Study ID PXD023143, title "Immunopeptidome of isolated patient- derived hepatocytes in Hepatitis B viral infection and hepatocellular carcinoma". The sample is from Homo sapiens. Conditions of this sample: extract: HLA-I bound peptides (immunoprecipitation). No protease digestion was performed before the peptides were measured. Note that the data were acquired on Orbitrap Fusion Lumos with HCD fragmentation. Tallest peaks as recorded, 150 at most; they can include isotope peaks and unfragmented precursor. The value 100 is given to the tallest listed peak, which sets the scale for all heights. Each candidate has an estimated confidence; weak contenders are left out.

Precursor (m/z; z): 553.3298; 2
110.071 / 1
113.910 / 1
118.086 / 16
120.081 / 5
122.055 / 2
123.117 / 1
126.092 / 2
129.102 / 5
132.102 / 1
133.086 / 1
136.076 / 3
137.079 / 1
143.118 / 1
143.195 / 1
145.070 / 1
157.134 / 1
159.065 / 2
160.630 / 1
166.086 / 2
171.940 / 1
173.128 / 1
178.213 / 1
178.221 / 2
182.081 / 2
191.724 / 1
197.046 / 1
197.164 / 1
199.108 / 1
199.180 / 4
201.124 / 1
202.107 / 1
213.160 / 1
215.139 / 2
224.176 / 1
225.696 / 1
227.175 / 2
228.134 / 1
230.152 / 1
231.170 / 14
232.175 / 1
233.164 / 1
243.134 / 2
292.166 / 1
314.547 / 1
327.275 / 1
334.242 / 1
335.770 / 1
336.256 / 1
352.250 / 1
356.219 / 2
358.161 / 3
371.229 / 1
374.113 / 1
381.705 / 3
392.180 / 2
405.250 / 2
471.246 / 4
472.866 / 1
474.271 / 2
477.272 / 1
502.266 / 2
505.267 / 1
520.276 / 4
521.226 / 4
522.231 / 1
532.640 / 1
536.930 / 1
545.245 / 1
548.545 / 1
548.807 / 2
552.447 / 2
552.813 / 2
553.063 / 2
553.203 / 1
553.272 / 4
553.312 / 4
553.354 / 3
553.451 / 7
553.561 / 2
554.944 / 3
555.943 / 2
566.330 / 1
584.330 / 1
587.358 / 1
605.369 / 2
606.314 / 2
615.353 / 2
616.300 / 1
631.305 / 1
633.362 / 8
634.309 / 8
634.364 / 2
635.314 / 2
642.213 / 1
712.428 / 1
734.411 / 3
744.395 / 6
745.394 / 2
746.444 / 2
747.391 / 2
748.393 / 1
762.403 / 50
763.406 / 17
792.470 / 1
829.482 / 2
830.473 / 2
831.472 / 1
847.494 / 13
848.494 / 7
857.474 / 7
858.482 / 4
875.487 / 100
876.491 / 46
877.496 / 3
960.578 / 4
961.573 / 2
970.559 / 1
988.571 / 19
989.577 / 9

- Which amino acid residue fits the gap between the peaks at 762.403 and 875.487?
  Peak-to-peak difference 113.084; matches leucine or isoleucine (L/I), residue mass 113.084.

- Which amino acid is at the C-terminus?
  Valine, symbol V.

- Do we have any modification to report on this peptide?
  None to report.

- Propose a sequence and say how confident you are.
  KLYDLELIV (firm)

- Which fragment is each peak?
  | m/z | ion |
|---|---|
| 118.09 | y1 |
| 231.17 | y2 |
| 405.25 | b3 |
| 520.28 | b4 |
| 633.36 | b5 |
| 762.40 | b6 |
| 381.71 | b6^2+ |
| 875.49 | b7 |
| 988.57 | b8 |
| 213.16 | y2-18 |
| 224.18 | b2-18 |
| 502.27 | b4-18 |
| 615.35 | b5-18 |
| 744.40 | b6-18 |
| 857.47 | b7-18 |
| 970.56 | b8-18 |
| 605.37 | a5 |
| 734.41 | a6 |
| 847.49 | a7 |
| 960.58 | a8 |
| 199.18 | internal LI-28 |
| 215.14 | internal LE-28 |
| 227.18 | internal LI |
| 243.13 | internal LE |
| 356.22 | internal LEL |
| 358.16 | internal DLE |
| 392.18 | internal LYD |
| 471.25 | internal DLEL |
| 505.27 | internal LYDL |
| 521.23 | internal YDLE |
| 136.08 | immonium Y |
| 137.08 | immonium Y isotope |
| 232.18 | y2 isotope |
| 522.23 | internal YDLE isotope |
| 634.36 | b5 isotope |
| 745.39 | b6-18 isotope |
| 763.41 | b6 isotope |
| 848.49 | a7 isotope |
| 858.48 | b7-18 isotope |
| 876.49 | b7 isotope |
| 877.50 | b7 2nd isotope |
| 961.57 | a8 isotope |
| 989.58 | b8 isotope |